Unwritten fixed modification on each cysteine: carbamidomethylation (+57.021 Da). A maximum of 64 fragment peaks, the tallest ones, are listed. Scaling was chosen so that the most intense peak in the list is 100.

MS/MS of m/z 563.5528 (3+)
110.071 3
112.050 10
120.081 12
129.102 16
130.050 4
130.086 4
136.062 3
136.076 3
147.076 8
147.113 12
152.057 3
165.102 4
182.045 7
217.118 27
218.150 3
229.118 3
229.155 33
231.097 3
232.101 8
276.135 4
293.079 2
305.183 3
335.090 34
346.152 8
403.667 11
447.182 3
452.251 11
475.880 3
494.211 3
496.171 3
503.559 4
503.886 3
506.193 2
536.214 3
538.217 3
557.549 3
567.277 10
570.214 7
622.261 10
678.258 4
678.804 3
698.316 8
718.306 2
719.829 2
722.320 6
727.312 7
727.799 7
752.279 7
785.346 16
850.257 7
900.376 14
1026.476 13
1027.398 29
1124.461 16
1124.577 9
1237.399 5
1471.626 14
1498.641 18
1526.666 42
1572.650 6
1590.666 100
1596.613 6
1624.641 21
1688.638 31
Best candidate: M[Oxidation]SLHS[Phospho]HDSMDFSAK - near certain
Mods: oxidation on M1 and phosphorylation on S5
Elemental formula: C66H102N19O27PS2
Monoisotopic mass: 1687.6372 Da
Precursor mass error: -0.3 ppm
Intensity explained: 31%
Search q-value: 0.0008
Precursor neutral mass: 1687.637 Da
Peak identities: 110.071 -> Imm-H; 120.081 -> Imm-F; 129.102 -> y1-H2O; 130.086 -> y1-NH3; 147.113 -> y1; 218.150 -> y2; 305.183 -> y3; 346.152 -> b6-H3PO4++; 403.667 -> b7-H3PO4++; 447.182 -> b8-H3PO4++; 452.251 -> y4; 496.171 -> b8++; 557.549 -> prec-H2O+++; 567.277 -> y5; 570.214 -> b10-H3PO4++; 622.261 -> y11-H3PO4++; 678.804 -> y12-H3PO4++; 698.316 -> y6; 722.320 -> y13-H3PO4++; 727.799 -> y12++; 785.346 -> y7; 900.376 -> y8; 1237.399 -> b10; 1688.638 -> prec

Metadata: The sample derives from Exaiptasia diaphana. Sample details: material: whole anemones; extract: TiO2 phosphopeptide enrichment after high pH fractionation. The enzyme used for digestion was trypsin. Processing: isotope clusters collapsed and converted to charge 1; other peaks left as measured.